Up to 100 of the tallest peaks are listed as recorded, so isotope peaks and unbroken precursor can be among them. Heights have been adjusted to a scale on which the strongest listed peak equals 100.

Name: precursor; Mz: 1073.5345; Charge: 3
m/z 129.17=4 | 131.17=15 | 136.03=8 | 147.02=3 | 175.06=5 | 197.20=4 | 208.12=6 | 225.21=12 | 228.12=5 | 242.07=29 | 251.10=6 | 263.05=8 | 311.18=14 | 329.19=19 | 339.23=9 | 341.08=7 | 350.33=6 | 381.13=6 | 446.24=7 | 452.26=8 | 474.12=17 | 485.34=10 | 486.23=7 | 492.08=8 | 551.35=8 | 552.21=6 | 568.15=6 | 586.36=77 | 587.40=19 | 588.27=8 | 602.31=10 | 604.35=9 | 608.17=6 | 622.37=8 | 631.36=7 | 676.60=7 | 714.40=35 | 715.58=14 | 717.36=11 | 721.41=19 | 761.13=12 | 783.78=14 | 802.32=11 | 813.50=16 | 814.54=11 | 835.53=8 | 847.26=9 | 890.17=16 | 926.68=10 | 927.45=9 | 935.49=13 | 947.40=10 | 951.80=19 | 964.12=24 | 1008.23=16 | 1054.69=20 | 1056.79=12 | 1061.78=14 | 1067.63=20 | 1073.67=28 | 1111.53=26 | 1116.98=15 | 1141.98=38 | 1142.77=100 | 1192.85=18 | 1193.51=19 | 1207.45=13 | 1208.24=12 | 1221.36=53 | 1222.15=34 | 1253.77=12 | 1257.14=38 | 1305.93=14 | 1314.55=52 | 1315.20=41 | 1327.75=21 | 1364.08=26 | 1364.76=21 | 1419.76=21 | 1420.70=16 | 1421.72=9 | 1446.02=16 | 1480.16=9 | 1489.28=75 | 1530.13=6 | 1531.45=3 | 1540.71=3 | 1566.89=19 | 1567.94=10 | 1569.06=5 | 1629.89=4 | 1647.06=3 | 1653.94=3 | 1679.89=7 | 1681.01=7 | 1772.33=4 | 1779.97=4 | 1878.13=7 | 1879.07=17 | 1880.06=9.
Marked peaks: y1 +K = 147.02, y5 = 602.31, y6 +N[Deamidated] = 717.36, y15 = 1779.97, y16²⁺ +L = 947.40, y19²⁺ +PMY = 1142.77, y20²⁺ +T = 1193.51, y21²⁺ +G = 1221.36, y22²⁺ +A = 1257.14, y23²⁺ +D = 1314.55, y24²⁺ +V = 1364.08, y25²⁺ +Y = 1446.02, y26²⁺ +S = 1489.28, b2 +LQ = 242.07, b3 +S = 329.19, b4 +Y = 492.08, b9 = 935.49, y1-H2O = 129.17, b2-NH3 = 225.21, b3-H2O = 311.18, b4-H2O = 474.12, b14-H2O²⁺ = 761.13, precursor-H2O³⁺ = 1067.63, immonium Y = 136.03
Plausible peptides: {"LQSYVDAGTPMYLVIFPEGTRYN[Deamidated]PEQTK": "very low", "LQSYVDAGTPMYLVIFPEGTRYNPEQTK isolated at M+1": "very low"}
Observed mass: 3217.582 Da

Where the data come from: Sample species: Homo sapiens. Sample conditions: strain: MDA-MB-231; material: cell lysate; treatment: plated on fibrillar type I collagen; time: 90 min on collagen; extract: anti-GFP immunoprecipitation (GFP-Trap), on-bead digest. Protease for the digest: trypsin. Precursors were fragmented using HCD; instrument: Orbitrap Fusion. Fragment masses are of low resolution, good to about 0.5 m/z.